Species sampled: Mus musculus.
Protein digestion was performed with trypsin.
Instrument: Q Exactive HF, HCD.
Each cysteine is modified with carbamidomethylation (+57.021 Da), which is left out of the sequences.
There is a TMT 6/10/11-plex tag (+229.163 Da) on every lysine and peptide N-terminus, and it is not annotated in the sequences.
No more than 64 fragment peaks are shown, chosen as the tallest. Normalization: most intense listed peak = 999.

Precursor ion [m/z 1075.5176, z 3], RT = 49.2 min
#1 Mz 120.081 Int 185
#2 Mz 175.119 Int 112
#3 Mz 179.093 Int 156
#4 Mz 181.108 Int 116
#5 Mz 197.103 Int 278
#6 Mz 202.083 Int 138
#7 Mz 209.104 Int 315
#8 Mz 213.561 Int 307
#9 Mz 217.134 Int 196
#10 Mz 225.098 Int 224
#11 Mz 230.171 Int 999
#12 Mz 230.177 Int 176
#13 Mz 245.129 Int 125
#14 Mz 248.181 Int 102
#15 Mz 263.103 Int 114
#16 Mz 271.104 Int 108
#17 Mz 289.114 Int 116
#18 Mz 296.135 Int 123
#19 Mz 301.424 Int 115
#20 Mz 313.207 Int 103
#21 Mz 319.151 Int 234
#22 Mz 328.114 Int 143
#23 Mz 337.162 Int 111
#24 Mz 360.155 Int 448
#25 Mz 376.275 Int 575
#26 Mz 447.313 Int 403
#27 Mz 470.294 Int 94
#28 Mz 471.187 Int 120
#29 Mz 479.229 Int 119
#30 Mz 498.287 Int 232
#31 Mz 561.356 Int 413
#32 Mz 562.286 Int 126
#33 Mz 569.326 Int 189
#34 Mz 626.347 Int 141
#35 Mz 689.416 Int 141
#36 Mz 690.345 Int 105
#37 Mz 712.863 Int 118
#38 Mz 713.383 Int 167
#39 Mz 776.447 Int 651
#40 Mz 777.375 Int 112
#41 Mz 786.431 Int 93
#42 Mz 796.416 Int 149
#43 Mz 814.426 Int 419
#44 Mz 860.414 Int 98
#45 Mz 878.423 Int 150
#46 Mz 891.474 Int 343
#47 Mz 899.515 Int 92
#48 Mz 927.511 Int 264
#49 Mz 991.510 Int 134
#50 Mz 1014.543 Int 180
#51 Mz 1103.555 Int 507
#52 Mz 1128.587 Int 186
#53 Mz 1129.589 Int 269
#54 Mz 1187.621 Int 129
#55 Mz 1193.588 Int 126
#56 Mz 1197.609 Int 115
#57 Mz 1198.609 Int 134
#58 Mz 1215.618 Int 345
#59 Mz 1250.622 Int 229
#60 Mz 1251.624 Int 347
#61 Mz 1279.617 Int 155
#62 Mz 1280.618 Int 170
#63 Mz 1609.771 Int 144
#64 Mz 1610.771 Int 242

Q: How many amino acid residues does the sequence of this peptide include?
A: The peptide is 26 residues long.

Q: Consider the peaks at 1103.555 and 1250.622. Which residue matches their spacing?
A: A gap of 147.067 fits phenylalanine (F), residue mass 147.068.

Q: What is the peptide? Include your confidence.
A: M[+15.9949]GQAGSTISNSHAQPFDFPDDSQNAK (confidence 99%)

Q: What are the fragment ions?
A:
ion	m/z
intact tag	230.171
y_5	776.447
y_1	376.275
y_8	1103.555
int PFD	360.155
b_7-64	814.426
y_3	561.356
y_2	447.313
a_11	1251.624
b_11-64	1215.618
y_6	891.474
b_8-64	927.511
y_12 13C	1610.771
b_3-64	498.287
y_9	1250.622
b_4-64	569.326
b_10-64	1128.587
F immonium	120.081
b_9-64	1014.543
b_11 13C	1280.618
b_6-64	713.383
b_11	1279.617
b_7	878.423
y_12	1609.771
int PDD	328.114
b_5-64	626.347
y_4	689.416
b_8	991.510
b_3	562.286
int SHA	296.135
int SNS	289.114
b_6	777.375
int HAQ	337.162
int SNS-18	271.104
b_5	690.345
b_7-18	860.414